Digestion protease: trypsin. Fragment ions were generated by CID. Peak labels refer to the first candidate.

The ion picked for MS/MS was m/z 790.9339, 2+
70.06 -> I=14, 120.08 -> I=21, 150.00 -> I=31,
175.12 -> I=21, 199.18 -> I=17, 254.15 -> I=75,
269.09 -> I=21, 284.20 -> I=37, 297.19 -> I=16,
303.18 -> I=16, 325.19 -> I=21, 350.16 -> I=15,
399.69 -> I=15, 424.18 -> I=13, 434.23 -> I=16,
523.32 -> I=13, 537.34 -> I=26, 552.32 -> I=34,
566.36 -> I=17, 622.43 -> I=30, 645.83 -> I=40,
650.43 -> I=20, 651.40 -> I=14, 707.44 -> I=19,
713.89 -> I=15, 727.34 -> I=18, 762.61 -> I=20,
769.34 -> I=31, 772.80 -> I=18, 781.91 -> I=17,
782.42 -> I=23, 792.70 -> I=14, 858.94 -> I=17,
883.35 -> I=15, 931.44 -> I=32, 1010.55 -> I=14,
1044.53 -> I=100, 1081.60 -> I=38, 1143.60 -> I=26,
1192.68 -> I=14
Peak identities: 70.06 imm. P, 120.08 imm. F, 175.12 y1, 254.15 b3, 284.20 int VAL, 297.19 a4, 303.18 y2, 325.19 b4, 537.34 b6, 622.43 a7, 650.43 b7, 707.44 b8, 713.89 y13²⁺, 727.34 y6, 781.91 p-H2O²⁺, 782.42 p-NH3²⁺, 931.44 y8, 1044.53 y9, 1143.60 y10
Interpretation: PGVALVLGFSEAHQR [99%]
Modified residues: none
Molecular formula: C71H113N21O20
Bond coverage: 10 of 14
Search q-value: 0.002
Observed mass: 1579.853 Da
Cleavage: one end was not made by the enzyme